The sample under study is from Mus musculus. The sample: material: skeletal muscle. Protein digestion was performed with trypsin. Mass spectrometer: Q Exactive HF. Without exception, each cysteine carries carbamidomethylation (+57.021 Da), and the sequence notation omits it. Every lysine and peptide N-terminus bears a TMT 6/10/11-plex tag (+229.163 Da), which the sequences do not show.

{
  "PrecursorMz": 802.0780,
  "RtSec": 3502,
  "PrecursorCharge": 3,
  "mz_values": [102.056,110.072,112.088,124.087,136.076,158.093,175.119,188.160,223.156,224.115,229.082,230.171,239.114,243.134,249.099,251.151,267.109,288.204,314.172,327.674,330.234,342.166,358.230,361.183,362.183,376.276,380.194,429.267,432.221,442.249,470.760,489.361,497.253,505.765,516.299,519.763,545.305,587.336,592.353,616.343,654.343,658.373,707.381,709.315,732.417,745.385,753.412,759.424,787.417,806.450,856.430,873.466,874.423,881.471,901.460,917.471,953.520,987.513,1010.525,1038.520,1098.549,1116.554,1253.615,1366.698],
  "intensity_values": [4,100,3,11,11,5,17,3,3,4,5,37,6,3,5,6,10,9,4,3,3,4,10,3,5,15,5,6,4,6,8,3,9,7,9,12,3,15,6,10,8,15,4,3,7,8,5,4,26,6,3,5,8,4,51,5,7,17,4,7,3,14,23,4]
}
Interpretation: QASAAENHIHELEEALAGER
Reliability: 99%
PTMs: only the fixed ones
Monoisotopic mass: 2403.1982 Da
Mass error: +5.8 ppm
Explained intensity: 76%
Backbone bonds with an ion: 18 of 19
From protein: Lamin-B2 (Lmnb2, P21619)
Organism: Mus musculus
Precursor neutral mass: 2403.212 Da
Peak annotations: 102.056 [imm(E)]; 110.072 [imm(H)]; 112.088 [imm(R-NH3)]; 158.093 [y1-NH3]; 175.119 [y1]; 223.156 [internal HI-CO]; 230.171 [tag ion]; 239.114 [internal HE-CO]; 243.134 [internal EL]; 249.099 [internal HE-H2O]; 251.151 [internal HI]; 267.109 [internal HE]; 314.172 [internal EAL]; 330.234 [a1]; 358.230 [b1]; 361.183 [y3]; 362.183 [internal IHE-H2O]; 380.194 [internal IHE]; 429.267 [b2]; 432.221 [y4]; 516.299 [b3]; 519.763 [b8^2]; 545.305 [y5]; 587.336 [b4]; 616.343 [y6]; 658.373 [b5]; 745.385 [y7]; 759.424 [a6]; 787.417 [b6]; 873.466 [a7]; 874.423 [y8]; 901.460 [b7]; 987.513 [y9]; 1010.525 [a8]; 1038.520 [b8]; 1098.549 [y10-H2O]; 1116.554 [y10]; 1253.615 [y11]; 1366.698 [y12]